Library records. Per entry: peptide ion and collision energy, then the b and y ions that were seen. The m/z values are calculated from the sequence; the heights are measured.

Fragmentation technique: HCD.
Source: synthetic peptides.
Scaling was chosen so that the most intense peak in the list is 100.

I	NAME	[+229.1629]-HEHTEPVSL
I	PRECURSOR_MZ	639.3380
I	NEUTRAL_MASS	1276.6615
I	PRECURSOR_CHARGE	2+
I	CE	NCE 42
|Product m/z|INTENSITY|annotation|
|---|---|---|
|110.0706|26|immonium H|
|132.1019|11|y1|
|219.1339|26|y2|
|318.2024|2|y3|
|367.2291|56|b1|
|367.6928|39|b4^2|
|415.2551|15|y4|
|432.2141|52|b5^2|
|480.7405|26|b6^2|
|496.2717|100|b2|
|633.3306|60|b3|
|734.3783|20|b4|
|863.4209|38|b5|

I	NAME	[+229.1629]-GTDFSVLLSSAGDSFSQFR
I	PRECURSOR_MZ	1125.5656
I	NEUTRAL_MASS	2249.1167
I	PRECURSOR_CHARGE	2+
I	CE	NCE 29
|Product m/z|INTENSITY|annotation|
|---|---|---|
|175.1190|18|y1|
|287.1917|10|b1|
|322.1874|5|y2|
|388.2393|8|b2|
|450.2459|4|y3|
|503.2663|93|b3|
|537.2780|7|y4|
|650.3347|16|b4|
|684.3464|5|y5|
|737.3668|29|b5|
|771.3784|100|y6|
|836.4351|44|b6|
|886.4053|3|y7|
|943.4268|12|y8|
|949.5192|57|b7|
|1014.4639|9|y9|
|1062.6033|45|b8|
|1101.4960|17|y10|
|1149.6353|19|b9|
|1188.5280|47|y11|
|1236.6674|4|b10|
|1301.6121|35|y12|
|1307.7045|6|b11|
|1364.7260|5|b12|
|1414.6962|34|y13|
|1479.7528|55|b13|
|1513.7645|14|y14|
|1566.7849|7|b14|
|1600.7965|17|y15|
|1713.8533|6|b15|
|1747.8650|45|y16|
|1800.8854|4|b16|
|1862.8920|5|y17|

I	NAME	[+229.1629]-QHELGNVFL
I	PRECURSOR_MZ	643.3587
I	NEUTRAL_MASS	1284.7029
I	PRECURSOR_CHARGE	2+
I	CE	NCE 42
|Product m/z|INTENSITY|annotation|
|---|---|---|
|132.1019|4|y1|
|279.1703|20|y2|
|358.2288|45|b1|
|369.2108|63|b4^2|
|397.7216|100|b5^2|
|454.7430|80|b6^2|
|495.2877|67|b2|
|504.2772|6|b7^2|
|624.3303|53|b3|
|737.4144|10|b4|
|794.4358|14|b5|
|908.4788|26|b6|

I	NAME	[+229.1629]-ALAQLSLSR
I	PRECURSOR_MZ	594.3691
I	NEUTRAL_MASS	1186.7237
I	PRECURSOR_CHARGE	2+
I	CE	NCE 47
|Product m/z|INTENSITY|annotation|
|---|---|---|
|175.1190|81|y1|
|262.1510|16|y2|
|301.2073|85|b1|
|375.2350|8|y3|
|414.2914|76|b2|
|462.2671|12|y4|
|485.3285|97|b3|
|575.3511|9|y5|
|613.3871|100|b4|
|703.4097|5|y6|
|726.4711|18|b5|
|774.4468|11|y7|
|813.5032|12|b6|
|887.5309|8|y8|

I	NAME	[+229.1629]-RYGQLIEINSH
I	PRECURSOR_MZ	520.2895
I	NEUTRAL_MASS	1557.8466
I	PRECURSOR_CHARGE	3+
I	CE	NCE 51
|Product m/z|INTENSITY|annotation|
|---|---|---|
|156.0768|100|y1|
|193.6393|3|b1^2|
|243.1088|8|y2|
|303.6817|4|b3^2|
|367.7110|25|b4^2|
|386.2713|7|b1|
|424.2530|11|b5^2|
|480.7950|7|b6^2|
|545.3163|3|b7^2|
|606.3561|20|b3|
|734.4147|20|b4|
|847.4988|11|b5|
|1089.6254|4|b7|

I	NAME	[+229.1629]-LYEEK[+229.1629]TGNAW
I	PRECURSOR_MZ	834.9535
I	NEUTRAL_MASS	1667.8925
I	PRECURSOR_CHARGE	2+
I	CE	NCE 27
|Product m/z|INTENSITY|annotation|
|---|---|---|
|343.2543|21|b1|
|506.3176|11|b2|
|561.3340|16|b5^2|
|611.8578|11|b6^2|
|635.3602|16|b3|
|640.3685|11|b7^2|
|697.3900|63|b8^2|
|732.9086|100|b9^2|
|764.4028|16|b4|
|905.5042|16|y6|
|1034.5469|16|y7|
|1163.5895|16|y8|
|1326.6527|37|y9|

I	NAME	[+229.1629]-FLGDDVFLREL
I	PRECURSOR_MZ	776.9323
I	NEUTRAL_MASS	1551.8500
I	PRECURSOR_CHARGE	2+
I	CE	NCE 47
|Product m/z|INTENSITY|annotation|
|---|---|---|
|132.1019|4|y1|
|377.2386|60|b1|
|417.2456|14|y3|
|490.3227|17|b2|
|530.3297|6|y4|
|547.3442|6|b3|
|662.3711|24|b4|
|677.3981|5|y5|
|776.4665|22|y6|
|777.3980|100|b5|
|876.4664|18|b6|
|891.4935|11|y7|
|1023.5349|4|b7|
|1063.5419|4|y9|
|1176.6259|2|y10|

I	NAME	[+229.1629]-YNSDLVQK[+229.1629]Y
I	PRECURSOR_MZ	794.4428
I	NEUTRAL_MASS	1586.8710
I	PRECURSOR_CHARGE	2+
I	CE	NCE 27
|Product m/z|INTENSITY|annotation|
|---|---|---|
|393.2336|33|b1|
|507.2765|17|b2|
|539.3391|33|y2|
|667.3976|50|y3|
|703.9058|100|b8^2|
|709.3354|100|b4|
|766.4661|33|y4|
|822.4195|33|b5|
|879.5501|83|y5|
|921.4879|50|b6|
|1049.5465|17|b7|
|1195.6520|33|y8|

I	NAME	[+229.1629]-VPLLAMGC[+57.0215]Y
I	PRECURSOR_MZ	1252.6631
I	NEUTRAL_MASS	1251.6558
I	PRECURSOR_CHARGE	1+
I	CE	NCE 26
|Product m/z|INTENSITY|annotation|
|---|---|---|
|329.2386|46|b1|
|342.1118|1|y2|
|399.1333|2|y3|
|426.2914|2|b2|
|530.1738|4|y4|
|539.3754|18|b3|
|601.2109|5|y5|
|652.4595|41|b4|
|714.2949|5|y6|
|723.4966|51|b5|
|854.5371|44|b6|
|911.5586|19|b7|
|924.4318|100|y8|
|1071.5892|23|b8|